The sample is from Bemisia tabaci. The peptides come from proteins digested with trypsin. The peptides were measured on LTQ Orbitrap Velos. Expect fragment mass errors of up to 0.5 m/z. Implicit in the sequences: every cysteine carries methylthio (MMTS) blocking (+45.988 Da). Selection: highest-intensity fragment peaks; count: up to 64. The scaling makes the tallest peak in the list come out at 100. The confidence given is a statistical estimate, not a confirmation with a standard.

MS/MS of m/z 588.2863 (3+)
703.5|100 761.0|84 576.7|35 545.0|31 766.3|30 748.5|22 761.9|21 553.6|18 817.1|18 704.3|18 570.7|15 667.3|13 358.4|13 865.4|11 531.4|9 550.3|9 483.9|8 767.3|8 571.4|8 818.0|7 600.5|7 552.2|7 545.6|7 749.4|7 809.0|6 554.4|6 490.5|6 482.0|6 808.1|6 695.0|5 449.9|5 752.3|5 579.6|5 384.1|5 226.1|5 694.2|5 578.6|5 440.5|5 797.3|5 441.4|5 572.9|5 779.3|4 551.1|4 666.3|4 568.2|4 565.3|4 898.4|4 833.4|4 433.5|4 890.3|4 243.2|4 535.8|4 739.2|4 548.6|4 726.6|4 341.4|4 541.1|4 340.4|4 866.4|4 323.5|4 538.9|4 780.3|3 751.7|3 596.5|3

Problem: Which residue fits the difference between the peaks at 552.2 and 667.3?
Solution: The difference is 115.1, which corresponds to aspartate (D), residue mass 115.0.

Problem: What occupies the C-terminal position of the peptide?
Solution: Lysine, K.

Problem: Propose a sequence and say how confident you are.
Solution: NKDPLNDTVVDQCKK
Match confidence: 0.99

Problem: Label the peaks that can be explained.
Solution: b2-NH3 at 226.1, b2 at 243.2, b5-H2O or y14+++ at 550.3, y4 at 552.2, b5 at 568.2, y5 at 667.3, y12++ at 703.5, y13++ at 761.0, y6 at 766.3, y6 M+1 at 767.3, b7-H2O at 779.3, b7 at 797.3, y7 at 865.4, y7 M+1 at 866.4, b8 at 898.4

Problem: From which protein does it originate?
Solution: Myosin heavy chain, muscle (BEMITA_LOCUS1370, A0A9P0A0Z4), residues 599 to 613.

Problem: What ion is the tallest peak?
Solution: m/z 703.5 is labelled y12++, which refers to the last 12 residues (PLNDTVVDQCKK), charge 2+.

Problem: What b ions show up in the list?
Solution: b2, b5, b7 and b8.

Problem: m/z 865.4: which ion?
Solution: The signal at m/z 865.4 corresponds to y7, namely the last 7 residues (VVDQCKK), charge 1+.